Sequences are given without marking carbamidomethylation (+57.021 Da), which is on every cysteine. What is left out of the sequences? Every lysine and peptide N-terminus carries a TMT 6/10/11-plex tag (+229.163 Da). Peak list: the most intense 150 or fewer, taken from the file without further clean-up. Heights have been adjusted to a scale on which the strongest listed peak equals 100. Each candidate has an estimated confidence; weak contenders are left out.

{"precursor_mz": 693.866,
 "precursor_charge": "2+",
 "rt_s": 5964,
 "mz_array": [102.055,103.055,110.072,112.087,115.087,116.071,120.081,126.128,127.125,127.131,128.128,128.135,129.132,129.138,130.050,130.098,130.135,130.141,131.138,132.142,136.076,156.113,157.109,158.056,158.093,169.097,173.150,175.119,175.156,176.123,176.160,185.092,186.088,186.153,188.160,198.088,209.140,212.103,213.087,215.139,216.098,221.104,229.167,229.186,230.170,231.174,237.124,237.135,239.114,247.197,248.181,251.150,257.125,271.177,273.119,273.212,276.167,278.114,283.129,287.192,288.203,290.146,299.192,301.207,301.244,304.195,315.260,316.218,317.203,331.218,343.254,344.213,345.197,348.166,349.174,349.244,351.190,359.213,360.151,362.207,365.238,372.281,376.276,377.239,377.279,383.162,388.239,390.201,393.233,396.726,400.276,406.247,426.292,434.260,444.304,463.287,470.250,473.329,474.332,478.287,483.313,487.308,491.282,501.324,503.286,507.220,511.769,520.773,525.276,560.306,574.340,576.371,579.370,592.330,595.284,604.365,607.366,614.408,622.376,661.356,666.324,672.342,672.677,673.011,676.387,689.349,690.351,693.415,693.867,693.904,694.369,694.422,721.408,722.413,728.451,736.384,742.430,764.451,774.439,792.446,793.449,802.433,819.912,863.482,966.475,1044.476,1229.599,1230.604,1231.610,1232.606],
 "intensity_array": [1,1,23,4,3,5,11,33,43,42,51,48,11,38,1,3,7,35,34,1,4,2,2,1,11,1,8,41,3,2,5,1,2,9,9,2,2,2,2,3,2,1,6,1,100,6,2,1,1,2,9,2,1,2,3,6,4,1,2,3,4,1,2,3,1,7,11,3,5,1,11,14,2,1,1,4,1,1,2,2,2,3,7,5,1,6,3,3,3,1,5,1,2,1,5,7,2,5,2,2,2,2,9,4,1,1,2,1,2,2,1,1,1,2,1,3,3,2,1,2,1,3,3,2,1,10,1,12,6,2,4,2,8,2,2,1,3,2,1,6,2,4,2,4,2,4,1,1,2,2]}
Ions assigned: y1 at 175.119, y2 at 290.146, y5 at 595.284, y6 at 666.324, y9 at 1044.476, b1 at 343.254, b2 at 444.304, b3 at 607.366, b4 at 721.408, b5 at 792.446, b6 at 863.482, y1-H2O at 157.109, y1-NH3 at 158.093, y2-NH3 at 273.119, y3-NH3 at 360.151, y4-NH3 at 507.220, b2-H2O at 426.292, b5-H2O at 774.439, a1 at 315.260, a3 at 579.370, a4 at 693.415, a5 at 764.451, precursor++ at 693.867, internal-NAA at 257.125, R-NH3 immonium at 112.087, F immonium at 120.081, Y immonium at 136.076, tag ion at 230.170, reporter at 126.128, reporter at 127.125, reporter at 127.131, reporter at 128.128, reporter at 128.135, reporter at 129.132, reporter at 129.138, reporter at 130.135, reporter at 130.141, reporter at 131.138, reporter M+1 at 132.142, y1 M+1 at 176.123, tag ion M+1 at 231.174, precursor++ M+1 at 694.369, b4 M+1 at 722.413, b5 M+1 at 793.449
Proposed sequence: ITYNAAFSDR
Certainty: firm
Modifications: only the fixed ones; Calculated mass: 1385.7142 Da; Bond coverage: 8 of 9; Species: Emiliania huxleyi; Observed mass: 1385.717 Da; Residues the ladder does not order: F7-S8

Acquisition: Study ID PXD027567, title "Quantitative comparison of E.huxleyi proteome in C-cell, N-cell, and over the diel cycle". Species: Emiliania huxleyi. Peptides were produced with trypsin as the protease. Measured on Q Exactive HF (HCD).